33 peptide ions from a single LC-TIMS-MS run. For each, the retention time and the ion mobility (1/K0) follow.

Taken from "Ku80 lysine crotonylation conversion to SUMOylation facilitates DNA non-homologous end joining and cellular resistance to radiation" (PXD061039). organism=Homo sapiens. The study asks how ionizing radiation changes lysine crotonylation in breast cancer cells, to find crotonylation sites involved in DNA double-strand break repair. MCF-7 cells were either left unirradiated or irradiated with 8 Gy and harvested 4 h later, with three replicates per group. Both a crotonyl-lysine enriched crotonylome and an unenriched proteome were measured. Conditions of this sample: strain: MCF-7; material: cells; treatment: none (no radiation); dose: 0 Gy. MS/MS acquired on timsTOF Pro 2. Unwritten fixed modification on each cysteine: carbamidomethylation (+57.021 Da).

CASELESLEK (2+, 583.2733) RT 17.8 min; 1/K0 = 0.890
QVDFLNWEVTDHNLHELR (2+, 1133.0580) RT 55.6 min; 1/K0 = 1.283
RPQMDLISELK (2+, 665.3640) RT 35.1 min; 1/K0 = 1.006
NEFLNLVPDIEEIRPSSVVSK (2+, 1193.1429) RT 76.1 min; 1/K0 = 1.297
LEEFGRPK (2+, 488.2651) RT 6.9 min; 1/K0 = 0.852
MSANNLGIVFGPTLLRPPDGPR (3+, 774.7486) RT 69.9 min; 1/K0 = 1.048
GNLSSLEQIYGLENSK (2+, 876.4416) RT 53.5 min; 1/K0 = 1.104
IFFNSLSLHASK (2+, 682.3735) RT 39.4 min; 1/K0 = 1.031
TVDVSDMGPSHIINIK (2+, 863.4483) RT 44.3 min; 1/K0 = 1.141
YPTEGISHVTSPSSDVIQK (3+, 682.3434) RT 27.2 min; 1/K0 = 0.862
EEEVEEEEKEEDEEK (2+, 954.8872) RT 6.7 min; 1/K0 = 1.132
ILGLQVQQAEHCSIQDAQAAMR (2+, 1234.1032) RT 49.0 min; 1/K0 = 1.356
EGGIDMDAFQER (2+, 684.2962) RT 35.9 min; 1/K0 = 0.975
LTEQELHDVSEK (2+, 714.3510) RT 11.2 min; 1/K0 = 1.014
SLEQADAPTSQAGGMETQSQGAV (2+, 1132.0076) RT 31.4 min; 1/K0 = 1.222
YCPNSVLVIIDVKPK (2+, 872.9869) RT 53.4 min; 1/K0 = 1.203
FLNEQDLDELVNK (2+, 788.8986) RT 56.0 min; 1/K0 = 1.056
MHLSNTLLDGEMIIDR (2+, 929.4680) RT 56.5 min; 1/K0 = 1.162
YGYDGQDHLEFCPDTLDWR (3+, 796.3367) RT 59.1 min; 1/K0 = 0.928
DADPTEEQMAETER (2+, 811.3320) RT 14.3 min; 1/K0 = 1.028
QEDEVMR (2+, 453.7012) RT 1.9 min; 1/K0 = 0.825
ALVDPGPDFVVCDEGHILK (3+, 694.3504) RT 55.7 min; 1/K0 = 0.920
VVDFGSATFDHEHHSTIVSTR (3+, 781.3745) RT 25.1 min; 1/K0 = 1.014
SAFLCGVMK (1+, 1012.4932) RT 32.9 min; 1/K0 = 0.934
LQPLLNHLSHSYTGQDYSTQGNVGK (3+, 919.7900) RT 31.2 min; 1/K0 = 1.018
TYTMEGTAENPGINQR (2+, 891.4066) RT 19.7 min; 1/K0 = 1.099
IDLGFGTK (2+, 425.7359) RT 31.3 min; 1/K0 = 0.779
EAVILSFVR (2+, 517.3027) RT 52.8 min; 1/K0 = 0.858
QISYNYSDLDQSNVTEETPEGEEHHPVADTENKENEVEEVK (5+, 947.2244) RT 34.2 min; 1/K0 = 1.095
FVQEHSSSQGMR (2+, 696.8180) RT 4.0 min; 1/K0 = 0.987
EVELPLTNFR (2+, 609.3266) RT 52.5 min; 1/K0 = 0.928
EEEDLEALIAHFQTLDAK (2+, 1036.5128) RT 77.6 min; 1/K0 = 1.284
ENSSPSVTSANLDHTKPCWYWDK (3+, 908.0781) RT 37.0 min; 1/K0 = 1.002